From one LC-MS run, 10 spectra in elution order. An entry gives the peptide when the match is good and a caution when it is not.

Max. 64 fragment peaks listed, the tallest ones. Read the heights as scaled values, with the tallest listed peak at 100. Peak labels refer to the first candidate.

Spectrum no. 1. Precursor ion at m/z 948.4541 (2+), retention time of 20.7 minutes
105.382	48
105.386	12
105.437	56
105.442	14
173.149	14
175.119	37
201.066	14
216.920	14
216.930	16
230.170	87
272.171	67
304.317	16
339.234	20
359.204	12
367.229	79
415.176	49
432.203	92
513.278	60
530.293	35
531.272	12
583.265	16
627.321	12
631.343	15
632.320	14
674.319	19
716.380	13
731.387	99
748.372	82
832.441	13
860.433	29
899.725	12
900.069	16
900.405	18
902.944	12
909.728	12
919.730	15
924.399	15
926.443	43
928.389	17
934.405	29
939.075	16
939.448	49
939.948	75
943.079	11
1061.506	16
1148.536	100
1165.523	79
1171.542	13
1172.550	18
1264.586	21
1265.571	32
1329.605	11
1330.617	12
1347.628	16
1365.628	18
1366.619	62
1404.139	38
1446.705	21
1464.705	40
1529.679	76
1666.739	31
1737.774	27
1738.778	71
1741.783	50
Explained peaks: y(1)+ (175.12), whole tag (230.17), a(1)+ (339.23), b(1)+ (367.23), y(3)-NH3+ (415.18), y(3)+ (432.20), b(2)+ (530.29), y(4)+ (531.27), b(3)+ (631.34), y(5)+ (632.32), y(6)+ (731.39), y(9)+ (1061.51), y(10)+ (1148.54)
Possible identities:
1. (+229.16)-HYTN(+0.98)SSQDVTVPC(+57.02)R via the M+2 peak: favoured, 65%
2. (+229.16)-HYTNSSQDVTVPC(+57.02)R via the M+3 peak: outside chance, 25%
Either deamidation, or the instrument picked a heavier isotope.
Neutral mass: 1894.894 Da (M+2 peak)

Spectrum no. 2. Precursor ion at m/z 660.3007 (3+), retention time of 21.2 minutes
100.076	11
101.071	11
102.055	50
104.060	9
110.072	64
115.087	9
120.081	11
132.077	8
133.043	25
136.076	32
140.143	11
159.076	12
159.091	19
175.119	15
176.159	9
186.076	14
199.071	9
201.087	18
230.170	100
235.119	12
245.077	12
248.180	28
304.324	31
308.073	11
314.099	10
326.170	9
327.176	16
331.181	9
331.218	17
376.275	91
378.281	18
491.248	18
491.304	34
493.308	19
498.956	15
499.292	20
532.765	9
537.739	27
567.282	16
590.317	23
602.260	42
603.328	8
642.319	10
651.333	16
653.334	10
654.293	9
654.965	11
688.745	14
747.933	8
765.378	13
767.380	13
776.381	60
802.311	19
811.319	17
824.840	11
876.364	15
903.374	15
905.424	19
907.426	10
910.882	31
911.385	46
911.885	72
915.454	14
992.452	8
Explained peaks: immonium E (102.06), immonium C(cam) (133.04), whole tag (230.17), y(3)++ (326.17), b(1)+ (331.22), y(1)+ (376.28), b(2)+ (491.25), y(2)+ (491.30), y(7)++ (537.74), b(3)+ (590.32), y(8)++ (602.26), y(3)+ (651.33), p-H2O+++ (654.29), y(4)+ (765.38), b(5)+ (776.38), y(12)++ (824.84), b(6)+ (905.42), b(7)+ (992.45)
Possible identities:
1. (+229.16)-TC(+57.02)VADESAENC(+57.02)DK(+229.16) with a sodium ion in place of a proton (+21.982 Da) (unlocalised): probable, 90%
Neutral mass: 1977.880 Da

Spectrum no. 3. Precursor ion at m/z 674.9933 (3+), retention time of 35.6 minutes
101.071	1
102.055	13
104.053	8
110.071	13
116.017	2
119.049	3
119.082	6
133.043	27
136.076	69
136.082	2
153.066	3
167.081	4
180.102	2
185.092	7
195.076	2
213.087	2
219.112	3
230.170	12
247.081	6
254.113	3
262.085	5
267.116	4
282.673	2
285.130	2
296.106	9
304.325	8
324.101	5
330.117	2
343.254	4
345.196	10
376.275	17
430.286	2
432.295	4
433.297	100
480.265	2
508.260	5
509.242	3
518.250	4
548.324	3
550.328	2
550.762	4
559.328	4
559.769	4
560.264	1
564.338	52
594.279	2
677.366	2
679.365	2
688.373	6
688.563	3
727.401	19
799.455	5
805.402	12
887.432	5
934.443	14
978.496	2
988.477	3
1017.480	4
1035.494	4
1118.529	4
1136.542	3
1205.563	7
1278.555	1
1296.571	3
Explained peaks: immonium E (102.06), immonium M (104.05), immonium C(cam) (133.04), immonium Y (136.08), whole tag (230.17), int. TC(+57.02) (262.09), y(3)++ (282.67), int. C(+57.02)Y-CO (296.11), int. C(+57.02)Y (324.10), b(1)+ (343.25), y(1)+ (376.28), b(2)+ (430.29), y(2)+ (433.30), b(3)+ (559.33), y(3)+ (564.34), b(4)+ (688.37), y(4)+ (727.40), y(5)+ (887.43), y(6)+ (988.48)
Possible identities:
1. (+229.16)-ISEEN(+0.98)ETTC(+57.02)YMGK(+229.16) via the M+2 peak: uncertain, 50%
2. (+229.16)-ISEENETTC(+57.02)YMGK(+229.16) via the M+3 peak: uncertain, 40%
Either deamidation, or the instrument picked a heavier isotope.
Neutral mass: 2021.958 Da (M+2 peak)

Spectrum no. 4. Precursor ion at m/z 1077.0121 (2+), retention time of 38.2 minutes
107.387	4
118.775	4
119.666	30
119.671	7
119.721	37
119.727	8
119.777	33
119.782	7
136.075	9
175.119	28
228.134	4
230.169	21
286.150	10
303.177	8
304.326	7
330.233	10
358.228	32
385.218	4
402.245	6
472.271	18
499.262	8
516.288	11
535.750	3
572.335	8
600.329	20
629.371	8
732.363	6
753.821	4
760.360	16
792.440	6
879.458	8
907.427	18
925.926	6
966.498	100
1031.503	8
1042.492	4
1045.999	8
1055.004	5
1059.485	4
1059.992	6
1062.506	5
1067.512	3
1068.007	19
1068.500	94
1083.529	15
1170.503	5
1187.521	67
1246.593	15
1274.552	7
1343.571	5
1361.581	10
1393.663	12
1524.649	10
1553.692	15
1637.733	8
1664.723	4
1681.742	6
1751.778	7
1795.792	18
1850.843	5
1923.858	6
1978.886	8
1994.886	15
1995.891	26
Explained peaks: immonium Y (136.08), y(1)+ (175.12), whole tag (230.17), y(2)-NH3+ (286.15), y(2)+ (303.18), a(1)+ (330.23), b(1)+ (358.23), y(3)-NH3+ (385.22), y(3)+ (402.25), b(2)+ (472.27), y(4)-NH3+ (499.26), y(4)+ (516.29), a(3)+ (572.34), b(3)+ (600.33), y(5)+ (629.37), a(4)+ (732.36), b(4)+ (760.36), y(6)+ (792.44), y(7)+ (879.46), b(5)+ (907.43), y(8)+ (966.50)
Possible identities:
1. (+229.16)-QNQC(+57.02)FYN(+0.98)SSYLNVQR via the M+2 peak: favoured, 80%
2. (+229.16)-QNQC(+57.02)FYNSSYLNVQR via the M+3 peak: outside chance, 10%
Either deamidation, or the instrument picked a heavier isotope.
Neutral mass: 2152.010 Da (M+2 peak)

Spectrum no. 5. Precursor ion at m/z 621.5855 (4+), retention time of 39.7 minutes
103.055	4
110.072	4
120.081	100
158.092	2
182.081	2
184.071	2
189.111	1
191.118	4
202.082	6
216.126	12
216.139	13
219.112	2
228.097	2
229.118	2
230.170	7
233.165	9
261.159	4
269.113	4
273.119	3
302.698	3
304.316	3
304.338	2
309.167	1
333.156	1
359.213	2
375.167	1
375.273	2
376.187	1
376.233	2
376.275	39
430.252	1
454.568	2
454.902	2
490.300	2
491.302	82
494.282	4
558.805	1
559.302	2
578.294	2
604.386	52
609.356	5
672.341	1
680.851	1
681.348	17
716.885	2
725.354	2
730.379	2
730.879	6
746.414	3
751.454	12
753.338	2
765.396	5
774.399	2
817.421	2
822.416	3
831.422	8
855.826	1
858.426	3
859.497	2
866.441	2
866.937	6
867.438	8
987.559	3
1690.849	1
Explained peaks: immonium H (110.07), immonium F (120.08), int. SN-H2O (184.07), int. AF-CO (191.12), int. SN (202.08), int. AF (219.11), int. LD (229.12), whole tag (230.17), int. FL-CO (233.17), int. FL (261.16), int. SNA (273.12), y(3)++ (302.70), int. NAF (333.16), b(1)+ (359.21), int. FLD (376.19), y(4)++ (376.23), y(1)+ (376.28), b(5)++ (430.25), y(2)+ (491.30), b(6)++ (494.28), b(7)++ (558.81), b(7)++ isotope (559.30), y(3)+ (604.39), b(3)+ (609.36), b(4)+ (746.41), y(4)+ (751.45), b(5)+ (859.50), b(6)+ (987.56)
Possible identities:
1. (+229.16)-ELHHLQEQNVSNAFLDK(+229.16) via the M+3 peak: uncertain, 40%
2. (+229.16)-ELHHLQEQN(+0.98)VSNAFLDK(+229.16) via the M+2 peak: outside chance, 35%
3. (+229.16)-ELHHLQEQNVSN(+0.98)AFLDK(+229.16) via the M+2 peak: outside chance, 20%
4. (+229.16)-ELHHLQEQ(+0.98)NVSNAFLDK(+229.16) via the M+2 peak: outside chance, 5%
Either deamidation, or the instrument picked a heavier isotope.
Neutral mass: 2482.313 Da (M+3 peak)

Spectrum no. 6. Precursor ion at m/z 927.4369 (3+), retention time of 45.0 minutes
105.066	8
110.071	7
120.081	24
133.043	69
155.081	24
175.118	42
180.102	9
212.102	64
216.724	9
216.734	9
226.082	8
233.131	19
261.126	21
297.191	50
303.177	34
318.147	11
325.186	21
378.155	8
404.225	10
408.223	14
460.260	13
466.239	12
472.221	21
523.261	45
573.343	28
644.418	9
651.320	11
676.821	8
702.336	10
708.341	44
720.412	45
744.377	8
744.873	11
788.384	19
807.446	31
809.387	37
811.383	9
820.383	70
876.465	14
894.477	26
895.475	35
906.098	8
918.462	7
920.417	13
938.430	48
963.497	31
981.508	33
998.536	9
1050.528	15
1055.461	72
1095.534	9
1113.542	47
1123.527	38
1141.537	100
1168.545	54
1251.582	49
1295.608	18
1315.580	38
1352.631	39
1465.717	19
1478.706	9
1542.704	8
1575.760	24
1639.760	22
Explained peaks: immonium F (120.08), immonium C(cam) (133.04), int. PG (155.08), y(1)+ (175.12), int. PGG (212.10), int. IM(+15.99)-CO (233.13), int. IM(+15.99) (261.13), y(2)+ (303.18), int. GIM(+15.99) (318.15), int. PGGI (325.19), b(2)+ (460.26), y(3)+ (466.24), int. PGGIM(+15.99) (472.22), y(4)+ (523.26), b(3)+ (573.34), y(5)+ (651.32), y(6)+ (708.34), b(4)+ (720.41), b(5)+ (807.45), y(7)+ (809.39), b(6)-H2O+ (876.47), b(6)+ (894.48), b(6)+ isotope (895.48), y(8)-H2O+ (920.42), y(8)+ (938.43), b(7)-H2O+ (963.50), b(7)+ (981.51), a(8)+ (1113.54), b(8)-H2O+ (1123.53), b(8)+ (1141.54), b(10)+ (1295.61), b(11)+ (1352.63), b(12)+ (1465.72)
Possible identities:
1. (+229.16)-TELFSSSC(+57.02)PGGIM(+15.99)LN(+0.98)ETGQGYQR via the M+2 peak: favoured, 70%
2. (+229.16)-TELFSSSC(+57.02)PGGIM(+15.99)LNETGQGYQR via the M+3 peak: outside chance, 15%
Either deamidation, or the instrument picked a heavier isotope.
Neutral mass: 2779.289 Da (M+2 peak)

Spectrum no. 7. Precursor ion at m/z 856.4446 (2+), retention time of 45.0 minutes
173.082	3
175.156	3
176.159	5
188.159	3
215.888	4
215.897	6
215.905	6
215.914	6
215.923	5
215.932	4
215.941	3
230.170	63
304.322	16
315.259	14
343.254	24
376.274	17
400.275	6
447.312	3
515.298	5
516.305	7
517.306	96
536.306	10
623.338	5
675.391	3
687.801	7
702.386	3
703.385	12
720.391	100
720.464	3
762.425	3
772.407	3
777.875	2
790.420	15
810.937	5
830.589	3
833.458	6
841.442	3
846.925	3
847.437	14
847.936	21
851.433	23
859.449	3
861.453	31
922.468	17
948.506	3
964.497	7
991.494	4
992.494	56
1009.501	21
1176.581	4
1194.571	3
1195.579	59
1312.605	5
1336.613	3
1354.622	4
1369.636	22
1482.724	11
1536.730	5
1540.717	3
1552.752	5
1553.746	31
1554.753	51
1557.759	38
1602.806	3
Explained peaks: whole tag (230.17), a(1)+ (315.26), b(1)+ (343.25), y(1)+ (376.27), b(2)+ (400.28), b(3)+ (515.30), b(3)+ isotope (516.31), b(3)+ 2nd isotope (517.31), y(2)+ (536.31), y(3)+ (623.34), y(4)-H2O+ (702.39), y(4)-H2O+ isotope (703.39), y(4)+ (720.39), b(6)-H2O+ (841.44), p-NH3++ (846.93), y(5)+ (851.43), b(6)+ (859.45), y(6)+ (922.47), y(7)-H2O+ (991.49), y(7)-H2O+ isotope (992.49), y(7)+ (1009.50), y(8)+ (1195.58)
Possible identities:
1. (+229.16)-LGN(+0.98)WSAMPSC(+57.02)K(+229.16) via the M+2 peak: probable, 90%
Backbone bonds with an ion: 10 of 10
Neutral mass: 1710.875 Da (M+2 peak)

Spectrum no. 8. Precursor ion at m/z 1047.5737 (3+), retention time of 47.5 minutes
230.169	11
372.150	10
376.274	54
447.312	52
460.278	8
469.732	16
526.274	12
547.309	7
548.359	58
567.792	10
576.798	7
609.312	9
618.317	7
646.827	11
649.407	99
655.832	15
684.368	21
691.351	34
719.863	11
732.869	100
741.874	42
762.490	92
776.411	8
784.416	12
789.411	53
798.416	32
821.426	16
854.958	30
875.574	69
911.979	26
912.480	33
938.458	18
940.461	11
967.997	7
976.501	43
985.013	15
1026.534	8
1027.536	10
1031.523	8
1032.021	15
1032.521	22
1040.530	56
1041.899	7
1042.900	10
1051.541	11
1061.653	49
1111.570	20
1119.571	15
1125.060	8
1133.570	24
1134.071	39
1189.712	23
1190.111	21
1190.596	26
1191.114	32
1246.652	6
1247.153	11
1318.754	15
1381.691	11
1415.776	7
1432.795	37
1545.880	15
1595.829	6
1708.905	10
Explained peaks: whole tag (230.17), int. NEQ (372.15), y(1)+ (376.27), y(2)+ (447.31), b(2)+ (460.28), b(3)+ (547.31), y(3)+ (548.36), y(4)+ (649.41), b(4)+ (684.37), y(5)+ (762.49), b(5)+ (821.43), y(6)+ (875.57), b(7)-NH3+ (1031.52), b(7)-NH3+ isotope (1032.52), y(7)+ (1061.65), y(8)+ (1189.71), y(9)+ (1318.75), y(10)-NH3+ (1415.78), y(10)+ (1432.80), y(11)+ (1545.88)
Possible identities:
1. (+229.16)-MVSHHNLTTGATLINEQWLLTTAK(+229.16) via the M+3 peak: uncertain, 60%
2. (+229.16)-MVSHHN(+0.98)LTTGATLINEQWLLTTAK(+229.16) via the M+2 peak: uncertain, 40%
Either deamidation, or the instrument picked a heavier isotope.
Neutral mass: 3139.699 Da (M+3 peak)

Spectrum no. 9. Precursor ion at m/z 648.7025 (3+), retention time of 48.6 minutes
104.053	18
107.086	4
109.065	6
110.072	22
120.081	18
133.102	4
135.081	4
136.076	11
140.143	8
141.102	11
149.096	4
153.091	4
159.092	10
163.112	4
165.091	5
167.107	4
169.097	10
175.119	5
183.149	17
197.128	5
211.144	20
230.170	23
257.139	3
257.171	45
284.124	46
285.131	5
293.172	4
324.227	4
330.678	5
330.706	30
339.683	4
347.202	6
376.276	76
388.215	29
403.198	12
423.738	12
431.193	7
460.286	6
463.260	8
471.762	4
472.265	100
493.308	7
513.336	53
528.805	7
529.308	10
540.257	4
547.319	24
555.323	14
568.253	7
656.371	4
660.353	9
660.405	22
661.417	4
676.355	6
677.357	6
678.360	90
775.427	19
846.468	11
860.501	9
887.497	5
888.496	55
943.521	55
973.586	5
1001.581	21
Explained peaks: immonium M (104.05), immonium H (110.07), immonium F (120.08), int. PA-CO (141.10), int. PA (169.10), int. PL-CO (183.15), int. PL (211.14), whole tag (230.17), y(2)++ (257.17), int. PAD (284.12), int. PLL (324.23), y(3)++ (330.71), y(1)+ (376.28), y(4)++ (388.22), y(5)++ (423.74), int. PADF (431.19), y(6)-H2O++ (463.26), y(6)++ (472.27), y(2)+ (513.34), y(7)++ (528.81), y(7)++ isotope (529.31), int. PADFH (568.25), y(3)+ (660.41), b(4)+ (676.36), b(4)+ isotope (677.36), b(4)+ 2nd isotope (678.36), y(4)+ (775.43), y(5)+ (846.47), y(6)+ (943.52)
Possible identities:
1. (+229.16)-N(+0.98)LSMPLLPADFHK(+229.16) via the M+2 peak: probable, 90%
Backbone bonds with an ion: 8 of 12
Neutral mass: 1943.086 Da (M+2 peak)

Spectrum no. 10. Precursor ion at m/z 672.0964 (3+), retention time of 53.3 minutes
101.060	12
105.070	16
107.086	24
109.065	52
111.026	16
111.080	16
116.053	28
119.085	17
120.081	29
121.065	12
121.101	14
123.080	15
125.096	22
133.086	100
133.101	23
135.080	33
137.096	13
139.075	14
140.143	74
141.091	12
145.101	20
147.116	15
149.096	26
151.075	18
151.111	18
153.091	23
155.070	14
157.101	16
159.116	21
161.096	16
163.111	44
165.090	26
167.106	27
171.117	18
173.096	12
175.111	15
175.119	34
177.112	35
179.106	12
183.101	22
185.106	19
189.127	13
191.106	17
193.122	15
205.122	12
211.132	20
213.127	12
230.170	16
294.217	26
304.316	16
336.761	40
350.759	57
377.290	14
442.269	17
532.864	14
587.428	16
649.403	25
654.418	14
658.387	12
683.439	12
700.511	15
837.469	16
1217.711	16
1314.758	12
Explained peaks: immonium F (120.08), y(1)+ (175.12), whole tag (230.17), b(1)++ (294.22), b(2)++ (350.76), b(6)++ (532.86), b(1)+ (587.43), y(5)+ (649.40), b(2)+ (700.51)
Possible identities:
1. (+229.16)-K(+229.16)LPPGLLAN(+0.98)FTLLR via the M+2 peak: outside chance, 25%
2. (+229.16)-K(+229.16)LPPGLLANFTLLR via the M+3 peak: outside chance, 10%
Either deamidation, or the instrument picked a heavier isotope.
Neutral mass: 2013.267 Da (M+2 peak)

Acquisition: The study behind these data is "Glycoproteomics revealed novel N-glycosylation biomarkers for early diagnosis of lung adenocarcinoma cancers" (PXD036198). The biological source of the sample is Homo sapiens. Recorded for this sample: material: blood plasma; extract: HILIC-enriched N-glycopeptides, deglycosylated with PNGase F; mixed groups: stage I lung adenocarcinoma and healthy controls. The protease used was trypsin. Instrument and fragmentation method: Q Exactive HF, HCD.